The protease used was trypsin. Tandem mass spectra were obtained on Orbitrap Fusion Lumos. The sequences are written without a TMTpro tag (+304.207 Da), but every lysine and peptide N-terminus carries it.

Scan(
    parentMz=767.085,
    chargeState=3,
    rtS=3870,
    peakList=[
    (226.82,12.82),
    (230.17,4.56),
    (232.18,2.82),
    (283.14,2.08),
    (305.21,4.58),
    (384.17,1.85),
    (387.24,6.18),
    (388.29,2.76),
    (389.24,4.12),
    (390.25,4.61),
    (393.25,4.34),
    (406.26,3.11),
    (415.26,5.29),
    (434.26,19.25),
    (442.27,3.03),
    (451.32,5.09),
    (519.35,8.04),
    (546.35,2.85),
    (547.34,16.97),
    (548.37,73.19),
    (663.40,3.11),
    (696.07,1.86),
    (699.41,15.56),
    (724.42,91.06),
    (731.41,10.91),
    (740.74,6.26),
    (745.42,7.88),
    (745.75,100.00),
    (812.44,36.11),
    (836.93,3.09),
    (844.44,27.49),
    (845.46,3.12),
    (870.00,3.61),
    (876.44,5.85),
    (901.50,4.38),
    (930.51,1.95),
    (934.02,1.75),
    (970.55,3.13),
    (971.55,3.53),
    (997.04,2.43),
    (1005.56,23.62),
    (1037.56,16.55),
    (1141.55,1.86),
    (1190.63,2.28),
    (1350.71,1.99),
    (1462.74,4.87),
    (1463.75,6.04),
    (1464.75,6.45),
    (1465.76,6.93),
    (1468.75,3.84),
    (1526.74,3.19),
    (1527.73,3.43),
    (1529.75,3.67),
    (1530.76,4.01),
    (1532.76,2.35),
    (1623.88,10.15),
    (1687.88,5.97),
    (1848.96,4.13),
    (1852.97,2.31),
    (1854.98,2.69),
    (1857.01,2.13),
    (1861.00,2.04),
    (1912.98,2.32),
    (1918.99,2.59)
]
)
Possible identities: {"EIPM[Oxidation]RPGQLFM[Oxidation]DPK": "very likely"}
Monoisotopic mass: 2298.2361 Da | Matched intensity: 40% | Backbone bonds with an ion: 6 of 13 | Observed mass: 2298.233 Da
Explained peaks: 283.14 PGQ internal; 305.21 cleaved tag; 406.26 a1; 434.26 b1; 451.32 y1; 519.35 a2; 547.34 b2; 548.37 y2; 663.40 y3; 745.42 b10 2+; 745.75 prec-CH4SO 3+; 876.44 b12 2+; 930.51 b5-NH3; 1687.88 b12-CH4SO; 1848.96 b13